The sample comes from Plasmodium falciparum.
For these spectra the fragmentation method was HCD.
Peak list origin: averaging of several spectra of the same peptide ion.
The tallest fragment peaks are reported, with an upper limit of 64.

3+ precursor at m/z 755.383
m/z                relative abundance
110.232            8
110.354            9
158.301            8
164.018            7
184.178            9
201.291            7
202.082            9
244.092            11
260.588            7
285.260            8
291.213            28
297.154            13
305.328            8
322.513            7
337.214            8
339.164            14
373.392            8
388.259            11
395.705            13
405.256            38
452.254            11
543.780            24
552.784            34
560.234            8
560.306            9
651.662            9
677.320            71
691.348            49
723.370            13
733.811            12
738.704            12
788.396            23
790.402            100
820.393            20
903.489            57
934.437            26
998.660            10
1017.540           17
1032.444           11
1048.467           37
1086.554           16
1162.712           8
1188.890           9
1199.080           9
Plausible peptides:
#1 (+144.10)-TSSEQLLNSLNNEGNNNK(+144.10) - probable
Modified residues: an iTRAQ 4-plex tag on the N-terminus and an iTRAQ 4-plex tag on K18
Chemical formula: C86[13C]6H154N28[15N]2O36
Monoisotopic mass: 2263.1284 Da
Explained intensity: 40%
Organism: Plasmodium falciparum
Peak labels: y1 at 291.213; y2 at 405.256; b5 at 677.320; b6 at 790.402; b7 at 903.489; b8 at 1017.540; b9-H2O at 1086.554